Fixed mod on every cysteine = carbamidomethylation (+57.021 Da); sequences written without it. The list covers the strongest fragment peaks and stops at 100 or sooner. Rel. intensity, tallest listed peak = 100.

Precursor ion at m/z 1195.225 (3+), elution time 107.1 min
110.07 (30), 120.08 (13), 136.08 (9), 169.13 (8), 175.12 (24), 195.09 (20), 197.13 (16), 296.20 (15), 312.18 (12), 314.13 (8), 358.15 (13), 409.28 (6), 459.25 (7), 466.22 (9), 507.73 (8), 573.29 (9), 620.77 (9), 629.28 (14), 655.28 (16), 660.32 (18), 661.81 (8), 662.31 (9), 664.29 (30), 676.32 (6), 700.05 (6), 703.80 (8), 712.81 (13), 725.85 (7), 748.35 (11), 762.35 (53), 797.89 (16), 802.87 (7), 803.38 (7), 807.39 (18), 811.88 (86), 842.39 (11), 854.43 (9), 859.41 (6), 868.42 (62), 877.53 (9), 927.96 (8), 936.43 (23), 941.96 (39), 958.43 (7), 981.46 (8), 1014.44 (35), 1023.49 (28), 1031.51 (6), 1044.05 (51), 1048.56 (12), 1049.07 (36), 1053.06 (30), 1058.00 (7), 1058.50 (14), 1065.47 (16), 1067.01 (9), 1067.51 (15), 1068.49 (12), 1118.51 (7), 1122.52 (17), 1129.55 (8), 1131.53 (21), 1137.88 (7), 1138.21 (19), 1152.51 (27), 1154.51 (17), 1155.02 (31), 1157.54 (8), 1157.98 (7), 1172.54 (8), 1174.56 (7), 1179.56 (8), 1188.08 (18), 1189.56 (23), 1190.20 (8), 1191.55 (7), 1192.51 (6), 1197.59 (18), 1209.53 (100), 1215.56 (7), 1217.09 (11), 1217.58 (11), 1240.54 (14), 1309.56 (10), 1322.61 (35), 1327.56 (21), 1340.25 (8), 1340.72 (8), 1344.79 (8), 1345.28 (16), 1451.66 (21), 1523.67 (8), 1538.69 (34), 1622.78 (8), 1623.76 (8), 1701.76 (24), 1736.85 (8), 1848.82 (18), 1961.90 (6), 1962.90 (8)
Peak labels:
- 175.12: y1+ +R
- 312.18: y2+ +H
- 573.29: y4+ +NF
- 660.32: y5+ +S
- 807.39: y6+ +F
- 936.43: y7+ +E
- 1065.47: y8+ +E
- 1152.51: y9+ +S
- 1209.53: y10+ +G
- 1322.61: y11+ +I
- 661.81: y11++
- 1451.66: y12+ +E
- 1538.69: y13+ +S
- 1701.76: y14+ +Y
- 1848.82: y15+ +F
- 1961.90: y16+ +I
- 981.46: y16++
- 466.22: b4+
- 629.28: b5+ +Y
- 1014.44: b9+
- 507.73: b9++
- 1240.54: b11+ +PE
- 620.77: b11++
- 1327.56: b12+ +S
- 664.29: b12++
- 712.81: b13++ +P
- 1523.67: b14+ +V
- 762.35: b14++
- 811.88: b15++ +V
- 868.42: b16++ +I
- 941.96: b17++ +F
- 1023.49: b18++ +Y
- 1067.01: b19++ +S
- 1131.53: b20++ +E
- 1188.08: b21++ +I
- 1192.51: y10-NH3+
- 1309.56: b12-H2O+
- 655.28: b12-H2O++
- 703.80: b13-H2O++
- 802.87: b15-H2O++
- 859.41: b16-H2O++
- 1058.00: b19-H2O++
- 1058.50: b19-NH3++
- 1122.52: b20-H2O++
- 1179.56: b21-NH3++
- 1189.56: parent-NH3+++
- 169.13: PV-CO internal
- 197.13: PV internal
- 296.20: PVV internal
- 314.13: PES internal
- 409.28: PVVI internal
- 110.07: imm H
- 120.08: imm F
- 136.08: imm Y
- 662.31: y11++ M+1
- 1067.51: b19++ M+1
- 1962.90: y16+ M+1
Call: GDHRYPSSNPESPVVIFYSEIGSEEFSNFHR
Posterior probability: 99%
Theoretical neutral mass: 3582.6440 Da
Backbone bonds with an ion: 22 of 30
Protein: UDP-glucose:glycoprotein glucosyltransferase 1 (UGGT1, Q9NYU2)
Taxon: Homo sapiens

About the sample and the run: Origin (species): Homo sapiens. The sample: material: cultured cells; method: SILAC triplex (light, medium, heavy), Q Exactive HCD DDA; mixed cell types: embryonic stem cells, embryonic stem cell-derived MSC, bone marrow-derived MSC; extract: cytosolic protein fraction; fraction: 3. Enzyme used for proteolysis: trypsin. The fragments were produced by HCD.